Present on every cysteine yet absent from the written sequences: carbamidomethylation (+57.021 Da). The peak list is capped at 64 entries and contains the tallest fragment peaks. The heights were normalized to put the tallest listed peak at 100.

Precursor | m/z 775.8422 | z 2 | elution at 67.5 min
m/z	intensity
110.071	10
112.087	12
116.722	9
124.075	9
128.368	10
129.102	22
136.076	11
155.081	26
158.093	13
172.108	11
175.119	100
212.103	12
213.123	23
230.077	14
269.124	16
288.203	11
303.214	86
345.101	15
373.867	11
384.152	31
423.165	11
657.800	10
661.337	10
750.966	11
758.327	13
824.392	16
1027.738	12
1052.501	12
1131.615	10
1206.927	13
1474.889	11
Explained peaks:
R-NH3 immonium 112.087
b_2 155.081
y_1-NH3 158.093
y_1 175.119
b_3 212.103
int GGD 230.077
b_4 269.124
y_2 303.214
b_5 384.152
y_7 824.392
y_9 1052.501
Best candidate: PGGGDDVESFGDDKR
Match confidence: secure, 99%
Modifications: none
Mass error: +3.5 ppm
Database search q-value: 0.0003
From protein: Subtilase-like serine protease (VLE, A9ZNH0)
Species: Chlamydomonas reinhardtii
Observed mass: 1549.670 Da
Cleavage: one end was not made by the enzyme

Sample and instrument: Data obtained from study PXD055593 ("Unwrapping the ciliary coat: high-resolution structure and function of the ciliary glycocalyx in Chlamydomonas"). Sample organism: Chlamydomonas reinhardtii. The sample: strain: M32; genotype: wild type; material: isolated cilia. The proteins underwent trypsin digestion. The instrument in this experiment was Q Exactive HF; ions were fragmented by HCD.